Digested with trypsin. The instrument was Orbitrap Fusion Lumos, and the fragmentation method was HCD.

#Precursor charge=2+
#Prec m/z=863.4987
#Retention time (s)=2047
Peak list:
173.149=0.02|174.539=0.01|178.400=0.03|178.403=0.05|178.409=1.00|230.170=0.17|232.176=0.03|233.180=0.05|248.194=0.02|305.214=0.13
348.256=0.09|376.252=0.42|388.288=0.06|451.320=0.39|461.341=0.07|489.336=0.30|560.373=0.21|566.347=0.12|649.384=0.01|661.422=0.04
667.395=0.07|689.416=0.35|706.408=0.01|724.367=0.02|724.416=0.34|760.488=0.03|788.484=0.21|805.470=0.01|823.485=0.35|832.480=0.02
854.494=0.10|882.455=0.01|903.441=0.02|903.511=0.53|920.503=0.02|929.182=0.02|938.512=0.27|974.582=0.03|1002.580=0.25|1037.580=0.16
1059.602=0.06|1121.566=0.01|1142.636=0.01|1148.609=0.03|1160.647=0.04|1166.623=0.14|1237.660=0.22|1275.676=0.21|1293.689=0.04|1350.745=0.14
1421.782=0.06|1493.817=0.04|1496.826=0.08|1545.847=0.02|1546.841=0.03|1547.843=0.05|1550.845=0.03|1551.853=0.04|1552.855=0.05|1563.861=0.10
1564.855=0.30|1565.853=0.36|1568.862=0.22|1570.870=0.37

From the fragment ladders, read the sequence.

With a charge of 2+, the precursor at m/z 863.4987 amounts to 1724.983 Da as a neutral molecule.

With water plus a proton (19.018) as the starting point, the y ladder from the C-terminus reads:
y1 451.320: +432.302 = K(+304.21)
y2 566.347: +115.027 = D
y3 667.395: +101.048 = T
y4 724.416: +57.021 = G
y5 823.485: +99.069 = V
y6 938.512: +115.027 = D
y7 1037.580: +99.068 = V
y8 1166.623: +129.043 = E
y9 1237.660: +71.037 = A
y10 1350.745: +113.085 = L/I
Taking the last y ion from MH+ leaves 375.25 = A with the terminal +304.21

Reading the b ions from the N-terminus, with a proton (1.007) as the start:
b1 376.252: +375.245 = A with the terminal +304.21
b2 489.336: +113.084 = L/I
b3 560.373: +71.037 = A
b4 689.416: +129.043 = E
b5 788.484: +99.068 = V
b6 903.511: +115.027 = D
b7 1002.580: +99.069 = V
b8 1059.602: +57.022 = G
b9 1160.647: +101.045 = T
b10 1275.676: +115.029 = D
The gap from the last b ion to the whole peptide (MH+, less water) is 432.30, which corresponds to K(+304.21)

The peptide comes out as (+304.21)-AIAEVDVGTDK(+304.21), calculated mass 1724.981 Da. The mass differences alone cannot distinguish L from I.

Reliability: secure
Fragment annotation:
305.214 whole tag
348.256 a1
376.252 b1
451.320 y1
461.341 a2
489.336 b2
560.373 b3
566.347 y2
649.384 y3-18
661.422 a4
667.395 y3
689.416 b4
706.408 y4-18
724.416 y4
760.488 a5
788.484 b5
805.470 y5-18
823.485 y5
854.494 p-18^2
903.511 b6
920.503 y6-18
938.512 y6
974.582 a7
1002.580 b7
1037.580 y7
1059.602 b8
1142.636 b9-18
1148.609 y8-18
1160.647 b9
1166.623 y8
1237.660 y9
1275.676 b10
1350.745 y10